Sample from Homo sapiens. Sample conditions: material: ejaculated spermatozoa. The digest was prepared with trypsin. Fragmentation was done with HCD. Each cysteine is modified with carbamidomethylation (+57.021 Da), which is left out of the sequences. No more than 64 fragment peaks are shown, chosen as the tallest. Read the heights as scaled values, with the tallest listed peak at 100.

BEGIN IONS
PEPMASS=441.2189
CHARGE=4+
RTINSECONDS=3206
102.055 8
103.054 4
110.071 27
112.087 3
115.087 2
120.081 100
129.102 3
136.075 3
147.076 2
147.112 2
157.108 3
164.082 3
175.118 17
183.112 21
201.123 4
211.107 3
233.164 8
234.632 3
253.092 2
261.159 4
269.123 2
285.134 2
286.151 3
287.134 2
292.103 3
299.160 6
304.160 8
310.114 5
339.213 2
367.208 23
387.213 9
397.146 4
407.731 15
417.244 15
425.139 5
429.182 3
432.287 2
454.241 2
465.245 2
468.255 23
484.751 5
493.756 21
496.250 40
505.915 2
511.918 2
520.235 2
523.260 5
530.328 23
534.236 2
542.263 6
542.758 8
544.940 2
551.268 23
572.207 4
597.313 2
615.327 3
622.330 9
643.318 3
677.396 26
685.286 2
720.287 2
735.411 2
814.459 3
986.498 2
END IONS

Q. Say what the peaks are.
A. a1 102.06, immonium H 110.07, immonium R-17 112.09, immonium F 120.08, y1-18 157.11, y1 175.12, a2 201.12, b2-18 211.11, int. FL-28 233.16, int. DH 253.09, int. FL 261.16, int. HF 285.13, y2-18 286.15, y2-17 287.13, y2 304.16, int. GDH 310.11, b3-18 367.21, y6^2 407.73, y3 417.24, int. N(+0.98)GDH 425.14, y7^2 465.25, y8-18^2 484.75, y8^2 493.76, b4-18 496.25, y12^3 511.92, y4 530.33, y9-18^2 542.26, y9-17^2 542.76, y13^3 544.94, y9^2 551.27, b5-18 643.32, y5 677.40, y6 814.46, y8 986.50

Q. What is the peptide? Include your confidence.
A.
  EVREFN(+0.98)GDHFLLER	0.99

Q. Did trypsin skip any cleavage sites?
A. The peptide has 1, after R3.

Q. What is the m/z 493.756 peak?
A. The ion observed at m/z 493.756 is y8^2. It represents the last 8 residues (GDHFLLER), charge 2+.

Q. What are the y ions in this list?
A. y1, y2, y3, y4, y5, y6, y7, y8, y9, y12 and y13.

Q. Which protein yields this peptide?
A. Succinyl-CoA:3-ketoacid coenzyme A transferase 2, mitochondrial (OXCT2, Q9BYC2), residues 188 to 201.